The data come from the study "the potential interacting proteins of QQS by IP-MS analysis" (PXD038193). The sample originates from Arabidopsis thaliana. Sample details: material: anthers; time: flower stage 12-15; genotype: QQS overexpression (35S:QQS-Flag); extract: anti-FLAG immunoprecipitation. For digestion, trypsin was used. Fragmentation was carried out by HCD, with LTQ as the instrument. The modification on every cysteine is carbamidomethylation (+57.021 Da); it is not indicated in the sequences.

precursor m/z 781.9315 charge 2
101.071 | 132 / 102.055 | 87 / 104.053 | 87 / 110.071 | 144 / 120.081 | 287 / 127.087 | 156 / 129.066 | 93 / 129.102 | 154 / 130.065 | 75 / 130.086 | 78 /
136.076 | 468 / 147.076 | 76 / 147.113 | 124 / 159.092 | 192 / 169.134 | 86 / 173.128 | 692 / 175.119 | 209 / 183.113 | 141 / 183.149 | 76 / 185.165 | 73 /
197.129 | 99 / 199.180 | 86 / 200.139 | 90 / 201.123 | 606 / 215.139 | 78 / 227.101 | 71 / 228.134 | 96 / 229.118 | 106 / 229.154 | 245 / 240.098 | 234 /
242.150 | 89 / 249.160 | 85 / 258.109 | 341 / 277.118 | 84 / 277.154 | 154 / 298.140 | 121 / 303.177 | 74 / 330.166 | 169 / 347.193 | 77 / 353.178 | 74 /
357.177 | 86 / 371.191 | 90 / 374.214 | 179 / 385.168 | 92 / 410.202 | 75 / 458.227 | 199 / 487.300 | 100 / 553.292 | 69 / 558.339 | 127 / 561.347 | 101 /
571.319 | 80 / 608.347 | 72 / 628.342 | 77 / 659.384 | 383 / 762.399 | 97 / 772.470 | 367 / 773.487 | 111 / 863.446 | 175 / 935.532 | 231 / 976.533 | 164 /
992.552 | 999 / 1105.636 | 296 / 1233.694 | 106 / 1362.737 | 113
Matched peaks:
- imm. Q, 101.071
- imm. E, 102.055
- imm. Y, 136.076
- a(2), 173.128
- y(1), 175.119
- b(2)-18, 183.113
- internal IT-18, 197.129
- b(2), 201.123
- internal IT, 215.139
- internal VE, 229.118
- internal EQ-18, 240.098
- internal QL, 242.150
- internal YI-28, 249.160
- internal EQ, 258.109
- internal YI, 277.154
- y(2), 303.177
- b(3), 330.166
- internal VEQ, 357.177
- internal EQL, 371.191
- y(3), 374.214
- b(4), 458.227
- y(4), 487.300
- b(5)-18, 553.292
- y(5), 558.339
- y(11)-18^2, 608.347
- y(6), 659.384
- y(7), 772.470
- y(8), 935.532
- y(9), 992.552
- y(10), 1105.636
- y(11), 1233.694
- y(12), 1362.737
Possible peptides: {"TVEQLGYITALAQR": 0.99}
Modifications: none; Monoisotopic mass: 1561.8464 Da; Precursor mass error: +1.3 ppm; Share of listed intensity explained: 66%; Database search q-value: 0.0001; Measured neutral mass: 1561.848 Da; Order not shown by the fragments: T1-V2